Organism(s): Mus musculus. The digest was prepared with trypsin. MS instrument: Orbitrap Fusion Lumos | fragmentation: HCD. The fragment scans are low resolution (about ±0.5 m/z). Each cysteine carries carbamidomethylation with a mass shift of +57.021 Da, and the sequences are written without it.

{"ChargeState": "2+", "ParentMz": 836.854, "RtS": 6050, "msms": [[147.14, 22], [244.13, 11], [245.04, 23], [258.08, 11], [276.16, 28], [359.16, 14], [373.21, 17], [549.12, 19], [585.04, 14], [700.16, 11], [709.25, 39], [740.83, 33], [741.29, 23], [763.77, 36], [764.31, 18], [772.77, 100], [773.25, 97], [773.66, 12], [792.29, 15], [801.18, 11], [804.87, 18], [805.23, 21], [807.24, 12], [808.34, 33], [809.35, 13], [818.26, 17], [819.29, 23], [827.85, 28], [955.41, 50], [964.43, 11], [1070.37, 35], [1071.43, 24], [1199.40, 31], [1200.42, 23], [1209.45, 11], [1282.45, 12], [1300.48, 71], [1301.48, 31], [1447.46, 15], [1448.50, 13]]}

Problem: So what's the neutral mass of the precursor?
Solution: 1671.693 Da. Working: subtract the proton mass 1.00728 from the m/z, then multiply by 2.

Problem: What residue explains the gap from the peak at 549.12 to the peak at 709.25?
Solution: The interval measures 160.13 and matches cysteine (C) with carbamidomethylation, residue mass 160.03.

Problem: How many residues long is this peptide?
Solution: It contains 14 residues.

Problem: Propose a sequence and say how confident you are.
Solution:
  AGPM(ox)TEDFVCCLEK - 99%

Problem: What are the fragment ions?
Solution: y1 147.14 | y2 276.16 | y4 549.12 | y5 709.25 | y6 808.34 | y7 955.41 | y8 1070.37 | y9 1199.40 | y10 1300.48 | y11 1447.46 | y12++ 772.77 | y13++ 801.18 | b4 373.21 | b9 964.43 | y2-H2O 258.08 | y10-H2O 1282.45 | y13-H2O++ 792.29 | b7-H2O 700.16 | prec-H2O++ 827.85 | y6 13C 809.35 | y8 13C 1071.43 | y9 13C 1200.42 | y10 13C 1301.48 | y11 13C 1448.50

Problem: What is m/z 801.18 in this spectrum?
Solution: Assignment for m/z 801.18: y13++, i.e. the last 13 residues (GPMTEDFVCCLEK), charge 2+.

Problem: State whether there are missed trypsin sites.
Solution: The peptide contains none.